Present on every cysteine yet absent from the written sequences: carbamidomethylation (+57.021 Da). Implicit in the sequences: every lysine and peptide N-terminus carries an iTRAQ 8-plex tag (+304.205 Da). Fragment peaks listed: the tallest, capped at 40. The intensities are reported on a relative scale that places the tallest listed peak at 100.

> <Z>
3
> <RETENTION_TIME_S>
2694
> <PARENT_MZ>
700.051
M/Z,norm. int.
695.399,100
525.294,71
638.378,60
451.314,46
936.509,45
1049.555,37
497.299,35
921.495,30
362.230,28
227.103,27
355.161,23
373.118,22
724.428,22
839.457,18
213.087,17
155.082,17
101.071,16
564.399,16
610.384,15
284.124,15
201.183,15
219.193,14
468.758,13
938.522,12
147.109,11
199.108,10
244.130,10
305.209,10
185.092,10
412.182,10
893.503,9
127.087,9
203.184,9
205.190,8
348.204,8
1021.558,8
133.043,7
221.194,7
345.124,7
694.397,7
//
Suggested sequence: GYLGPEQLPDCLK
Confidence in the match: 99%
Modifications: only the fixed ones | Formula: C80[13C]14H152N22[15N]2O27S | Bond coverage: 11 of 12 | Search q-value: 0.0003 | Species: Capra hircus
Fragment annotation: [(101.07, "Q immonium"), (127.09, "internal-GP-CO"), (133.04, "C(cam) immonium"), (155.08, "internal-GP"), (185.09, "internal-PD-CO"), (199.11, "internal-PE-CO"), (213.09, "internal-PD"), (227.10, "internal-PE"), (284.12, "internal-GPE"), (305.21, "intact tag"), (355.16, "internal-PEQ"), (362.23, "b1"), (373.12, "internal-PDC"), (412.18, "internal-GPEQ"), (451.31, "y1"), (468.76, "y5^2"), (497.30, "a2"), (525.29, "b2"), (564.40, "y2"), (610.38, "a3"), (638.38, "b3"), (695.40, "b4"), (724.43, "y3"), (839.46, "y4"), (893.50, "a6"), (921.50, "b6"), (936.51, "y5"), (1021.56, "a7"), (1049.56, "b7")]

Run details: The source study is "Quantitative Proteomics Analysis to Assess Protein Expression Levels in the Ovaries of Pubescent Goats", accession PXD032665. The analysed material came from Capra hircus. Sample details: strain: Anhui white goat; material: ovary; itraq mix: prepubertal and pubertal ovaries. The digestion used trypsin. The data come from Q Exactive HF.